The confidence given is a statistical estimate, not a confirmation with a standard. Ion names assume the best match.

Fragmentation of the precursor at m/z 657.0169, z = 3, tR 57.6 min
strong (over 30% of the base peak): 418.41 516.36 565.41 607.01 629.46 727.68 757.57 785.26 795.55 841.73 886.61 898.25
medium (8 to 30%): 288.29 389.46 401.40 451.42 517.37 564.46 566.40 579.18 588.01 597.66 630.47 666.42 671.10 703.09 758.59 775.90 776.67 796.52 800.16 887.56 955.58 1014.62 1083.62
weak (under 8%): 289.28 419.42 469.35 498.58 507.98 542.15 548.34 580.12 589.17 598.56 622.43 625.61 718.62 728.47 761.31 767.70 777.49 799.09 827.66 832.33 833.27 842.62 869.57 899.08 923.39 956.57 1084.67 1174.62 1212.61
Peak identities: 727.68: b9(2+); 516.36: y4; 785.26: b10(2+); 629.46: y5; 795.55: b4; 841.73: b11(2+); 418.41: b1; 565.41: b2; 607.01: b7(2+); 757.57: y6; 898.25: b12(2+); 886.61: y7; 401.40: y3; 588.01: y9(2+); 288.29: y2; 671.10: b8(2+); 666.42: b3; 776.67: y12(2+); 517.37: y4 M+1; 955.58: b5; 758.59: y6 M+1; 796.52: b4 M+1; 630.47: y5 M+1; 887.56: y7 M+1; 1083.62: b6; 566.40: b2 M+1; 1014.62: y8; 703.09: y11(2+); 718.62: b9-H2O(2+); 869.57: y7-NH3; 1212.61: b7; 1084.67: b6 M+1; 419.42: b1 M+1; 956.57: b5 M+1; 507.98: y8(2+); 1174.62: y9
Rank 1: (+304.21)-LFTEC(+57.02)QEQLDILR
ID confidence: 99%
Theoretical neutral mass: 1968.0293 Da | Mass error: -0.2 ppm | Intensity explained: 83% | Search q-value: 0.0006 | Protein match: Protein HIRA (Hira, A0ABK0LY86) | Protein positions: 1047-1059 | Observed mass: 1968.029 Da | Stretches of unproven order: none

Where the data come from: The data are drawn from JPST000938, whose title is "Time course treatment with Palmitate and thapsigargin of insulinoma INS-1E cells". The sample comes from Rattus rattus. Digest: trypsin. The mass spectrometer used was LTQ Orbitrap Velos, with CID as the fragmentation method. Fragment tolerance: 0.5 m/z.